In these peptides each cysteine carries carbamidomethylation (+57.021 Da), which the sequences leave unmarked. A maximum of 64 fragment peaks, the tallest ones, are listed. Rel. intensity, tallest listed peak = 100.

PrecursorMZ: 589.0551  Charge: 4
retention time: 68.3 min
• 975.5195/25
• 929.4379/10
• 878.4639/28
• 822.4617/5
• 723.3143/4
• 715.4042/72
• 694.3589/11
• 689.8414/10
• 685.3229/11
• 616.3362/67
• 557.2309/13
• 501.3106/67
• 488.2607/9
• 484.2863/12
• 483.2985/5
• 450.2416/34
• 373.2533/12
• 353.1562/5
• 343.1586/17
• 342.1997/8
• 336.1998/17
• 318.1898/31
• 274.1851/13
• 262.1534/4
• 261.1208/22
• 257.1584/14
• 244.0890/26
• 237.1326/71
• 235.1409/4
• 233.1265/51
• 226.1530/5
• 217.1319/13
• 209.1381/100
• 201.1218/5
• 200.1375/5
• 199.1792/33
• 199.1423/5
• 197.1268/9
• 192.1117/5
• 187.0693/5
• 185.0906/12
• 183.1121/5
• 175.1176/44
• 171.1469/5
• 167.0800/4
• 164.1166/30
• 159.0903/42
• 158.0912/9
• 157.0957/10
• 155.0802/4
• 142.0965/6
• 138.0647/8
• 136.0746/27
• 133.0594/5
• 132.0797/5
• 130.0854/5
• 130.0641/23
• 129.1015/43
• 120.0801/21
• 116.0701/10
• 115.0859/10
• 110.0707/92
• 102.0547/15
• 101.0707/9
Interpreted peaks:
209.1381 a2+
110.0707 Imm-H
715.4042 y6+
237.1326 b2+
616.3362 y5+
501.3106 y4+
233.1265 int(PY-CO)
175.1176 y1+
159.0903 Imm-W
450.2416 b4+
318.1898 b3-H2O+
878.4639 y7+
136.0746 Imm-Y
244.0890 int(DQ)
975.5195 y8+
261.1208 int(PY)
120.0801 Imm-F
336.1998 b3+
343.1586 int(VDQ)
102.0547 Imm-E
257.1584 y2-NH3+
557.2309 int(PSWGE)
274.1851 y2+
484.2863 y4-NH3+
373.2533 y3+
185.0906 int(PS)
694.3589 b6+
157.0957 int(PS-CO)
689.8414 b12++
101.0707 Imm-Q
488.2607 y8++
158.0912 y1-NH3+
187.0693 int(GE)
199.1423 int(VV)
822.4617 b7+
483.2985 y4-H2O+
171.1469 int(VV-CO)
226.1530 int(KP)
167.0800 int(PS-H2O)
Potential peptides:
  HVVNPFKPSWGEPYVDQVVR [secure]
Modified residues: none; Calculated monoisotopic mass: 2352.2015 Da; Mass error: -4.3 ppm; Explained intensity: 79%; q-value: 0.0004; Species: Streptomyces coelicolor; Observed mass: 2352.191 Da

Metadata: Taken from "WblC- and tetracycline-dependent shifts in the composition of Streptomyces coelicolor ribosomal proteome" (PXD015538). This one is from Streptomyces coelicolor A3(2). Recorded for this sample: strain: A3(2); material: 70S ribosome fraction; genotype: wblC deletion mutant; treatment: tetracycline; dose: 0.25 µg/ml; time: 2 h. The enzyme used for digestion was trypsin. Instrument and fragmentation method: Q Exactive, HCD.